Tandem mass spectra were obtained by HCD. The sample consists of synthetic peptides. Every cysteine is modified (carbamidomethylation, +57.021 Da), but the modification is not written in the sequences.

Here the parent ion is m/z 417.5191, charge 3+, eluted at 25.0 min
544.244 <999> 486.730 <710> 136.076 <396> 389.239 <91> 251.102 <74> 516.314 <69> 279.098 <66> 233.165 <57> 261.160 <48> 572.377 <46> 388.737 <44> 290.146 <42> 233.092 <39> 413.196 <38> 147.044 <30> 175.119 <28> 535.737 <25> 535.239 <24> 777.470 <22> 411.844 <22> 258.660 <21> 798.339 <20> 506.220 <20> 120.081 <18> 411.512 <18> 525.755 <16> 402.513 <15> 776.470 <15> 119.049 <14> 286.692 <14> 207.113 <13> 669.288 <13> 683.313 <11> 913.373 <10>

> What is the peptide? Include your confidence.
{"YDFRYSEDR": "99%"}

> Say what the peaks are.
544.244 [y8++]; 486.730 [y7++]; 136.076 [imm(Y)]; 251.102 [a2]; 279.098 [b2]; 290.146 [y2]; 413.196 [y6++]; 175.119 [y1]; 535.737 [y8-H2O++ 13C]; 535.239 [y8-H2O++]; 411.844 [prec-NH3+++]; 506.220 [y4]; 120.081 [imm(F)]; 411.512 [prec-H2O+++]; 669.288 [y5]

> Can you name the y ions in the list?
y1, y2, y4, y5, y6, y7 and y8.

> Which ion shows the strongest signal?
m/z: 544.244 | Ion: y8++ | Description: the last 8 residues (DFRYSEDR), charge 2+